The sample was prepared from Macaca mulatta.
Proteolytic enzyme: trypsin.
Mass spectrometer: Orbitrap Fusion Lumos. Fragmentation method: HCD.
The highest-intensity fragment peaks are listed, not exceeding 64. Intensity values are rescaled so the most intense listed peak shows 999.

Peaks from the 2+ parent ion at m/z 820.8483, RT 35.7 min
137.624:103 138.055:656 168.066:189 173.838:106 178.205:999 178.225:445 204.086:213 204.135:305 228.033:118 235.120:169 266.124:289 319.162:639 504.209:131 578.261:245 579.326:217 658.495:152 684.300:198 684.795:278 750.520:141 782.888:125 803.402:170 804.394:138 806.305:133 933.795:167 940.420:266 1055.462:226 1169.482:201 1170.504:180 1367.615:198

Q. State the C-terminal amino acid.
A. Lysine (K)

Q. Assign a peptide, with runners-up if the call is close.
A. ADSPTNDSFQC(cam)VN(deam)GK
Confidence: very strong

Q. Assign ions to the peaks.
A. 204.135 [y2], 319.162 [y3], 578.261 [y5], 684.300 [y12++], 684.795 [y12++ iso1], 940.420 [y8], 1169.482 [y10]

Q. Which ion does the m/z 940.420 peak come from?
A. m/z 940.420, ion y8, the last 8 residues (SFQCVNGK), charge 1+.

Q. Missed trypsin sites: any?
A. Missed sites: 0.

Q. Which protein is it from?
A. Group XIIA secretory phospholipase A2 (CFI, F7HTT9), residues 218 to 232; the same sequence is also encoded elsewhere (other genes: 1).

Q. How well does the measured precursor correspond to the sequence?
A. The theoretical value, m/z 820.8465, yields a relative error of +2.2 ppm.